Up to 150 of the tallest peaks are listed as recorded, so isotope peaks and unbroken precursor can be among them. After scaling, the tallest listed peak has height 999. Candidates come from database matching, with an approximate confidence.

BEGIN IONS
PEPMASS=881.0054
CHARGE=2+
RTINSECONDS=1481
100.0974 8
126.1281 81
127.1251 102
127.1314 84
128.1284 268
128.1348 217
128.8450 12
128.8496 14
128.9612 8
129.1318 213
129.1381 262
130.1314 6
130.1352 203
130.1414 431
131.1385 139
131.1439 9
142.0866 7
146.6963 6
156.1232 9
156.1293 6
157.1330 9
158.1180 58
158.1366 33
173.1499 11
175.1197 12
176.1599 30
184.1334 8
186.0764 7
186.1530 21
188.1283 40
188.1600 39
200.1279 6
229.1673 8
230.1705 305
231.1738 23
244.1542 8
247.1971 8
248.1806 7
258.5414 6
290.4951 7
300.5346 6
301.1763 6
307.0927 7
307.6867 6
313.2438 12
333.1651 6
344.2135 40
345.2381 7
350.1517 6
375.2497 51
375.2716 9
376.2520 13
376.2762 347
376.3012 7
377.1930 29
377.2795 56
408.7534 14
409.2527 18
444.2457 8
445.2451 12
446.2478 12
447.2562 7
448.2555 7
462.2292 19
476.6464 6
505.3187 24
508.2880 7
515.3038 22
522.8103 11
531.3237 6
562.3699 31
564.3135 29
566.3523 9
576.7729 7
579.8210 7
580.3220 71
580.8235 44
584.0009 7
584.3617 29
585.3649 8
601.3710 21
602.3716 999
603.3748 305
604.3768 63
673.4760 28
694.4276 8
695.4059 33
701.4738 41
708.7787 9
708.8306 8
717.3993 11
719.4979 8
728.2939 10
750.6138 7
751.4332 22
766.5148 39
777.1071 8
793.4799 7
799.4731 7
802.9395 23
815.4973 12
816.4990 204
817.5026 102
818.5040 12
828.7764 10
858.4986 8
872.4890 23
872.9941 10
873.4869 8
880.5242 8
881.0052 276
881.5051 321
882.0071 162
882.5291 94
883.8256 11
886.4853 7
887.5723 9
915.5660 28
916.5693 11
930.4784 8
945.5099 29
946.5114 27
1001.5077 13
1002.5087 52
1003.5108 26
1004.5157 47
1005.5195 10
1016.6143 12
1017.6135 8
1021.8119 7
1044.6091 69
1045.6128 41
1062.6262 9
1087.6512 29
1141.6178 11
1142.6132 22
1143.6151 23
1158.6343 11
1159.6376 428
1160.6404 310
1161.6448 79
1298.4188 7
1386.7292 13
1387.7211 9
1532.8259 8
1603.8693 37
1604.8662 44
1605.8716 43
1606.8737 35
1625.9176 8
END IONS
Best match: (tmt)-NK(tmt)DVEDPEK(tmt) (prob. 99%)
Molecular formula: C68[13C]12H132N15[15N]3O25
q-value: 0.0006
Neutral mass: 1759.996 Da
Stretches of unproven order: none
What each peak is: 126.13 tag reporter, 127.13 tag reporter, 127.13 tag reporter, 128.13 tag reporter, 128.13 tag reporter, 129.13 tag reporter, 129.14 tag reporter, 130.13 tag reporter, 130.14 tag reporter, 130.14 tag reporter, 131.14 tag reporter, 131.14 tag reporter, 230.17 whole tag, 231.17 whole tag isotope, 344.21 b1, 376.28 y1, 377.28 y1 isotope, 505.32 y2, 522.81 b5++, 580.32 b6++, 580.82 b6++ isotope, 584.36 y3-H2O, 585.36 y3-H2O isotope, 602.37 y3, 603.37 y3 isotope, 604.38 y3 2nd isotope, 673.48 a2, 701.47 b2, 717.40 y4, 799.47 b3-NH3, 816.50 b3, 817.50 b3 isotope, 818.50 b3 2nd isotope, 872.49 prec-NH3++, 872.99 prec-NH3++ isotope, 881.01 prec++, 881.51 prec++ isotope, 882.01 prec++ 2nd isotope, 887.57 a4, 915.57 b4, 916.57 b4 isotope, 945.51 y6, 946.51 y6 isotope, 1016.61 a5, 1017.61 a5 isotope, 1044.61 b5, 1045.61 b5 isotope, 1141.62 b6-H2O, 1142.61 b6-NH3, 1143.62 b6-NH3 isotope, 1159.64 b6, 1160.64 b6 isotope, 1161.64 b6 2nd isotope

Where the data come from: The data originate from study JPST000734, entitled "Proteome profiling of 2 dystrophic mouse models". Species of origin: Mus musculus. Proteins were proteolysed with trypsin. Spectra were acquired by HCD fragmentation; the instrument was Q Exactive.